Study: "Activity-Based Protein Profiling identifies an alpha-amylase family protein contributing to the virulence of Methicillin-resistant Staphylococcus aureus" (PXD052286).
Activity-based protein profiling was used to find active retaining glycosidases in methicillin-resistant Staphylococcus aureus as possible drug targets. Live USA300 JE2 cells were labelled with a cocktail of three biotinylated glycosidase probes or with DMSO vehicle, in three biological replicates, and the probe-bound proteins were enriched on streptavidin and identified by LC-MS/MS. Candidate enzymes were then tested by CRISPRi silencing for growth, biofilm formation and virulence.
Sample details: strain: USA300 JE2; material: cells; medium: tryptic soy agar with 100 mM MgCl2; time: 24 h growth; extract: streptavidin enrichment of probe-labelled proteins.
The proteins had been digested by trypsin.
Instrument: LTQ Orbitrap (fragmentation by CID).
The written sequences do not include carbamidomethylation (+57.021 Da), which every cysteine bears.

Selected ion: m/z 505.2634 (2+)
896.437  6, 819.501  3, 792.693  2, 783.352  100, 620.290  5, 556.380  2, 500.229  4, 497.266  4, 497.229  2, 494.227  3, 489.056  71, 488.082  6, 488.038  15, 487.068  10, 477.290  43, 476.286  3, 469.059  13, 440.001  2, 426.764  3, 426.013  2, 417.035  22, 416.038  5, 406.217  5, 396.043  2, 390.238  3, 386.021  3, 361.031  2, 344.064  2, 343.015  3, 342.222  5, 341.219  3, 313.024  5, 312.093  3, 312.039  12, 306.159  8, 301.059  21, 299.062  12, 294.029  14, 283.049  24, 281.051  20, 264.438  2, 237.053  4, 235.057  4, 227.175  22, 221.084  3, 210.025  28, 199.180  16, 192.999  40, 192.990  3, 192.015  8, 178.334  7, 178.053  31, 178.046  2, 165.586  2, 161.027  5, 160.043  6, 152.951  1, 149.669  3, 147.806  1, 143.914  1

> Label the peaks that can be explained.
- a2, 199.180
- b2, 227.175
- b3, 390.238
- b5, 620.290
- y7, 783.352
- y8, 896.437

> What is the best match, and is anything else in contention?
ILYDDVGSK - high, 98%

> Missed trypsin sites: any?
Missed sites: 0.

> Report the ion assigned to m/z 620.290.
The ion b5 gives the peak at m/z 620.290; it corresponds to the first 5 residues (ILYDD), charge 1+.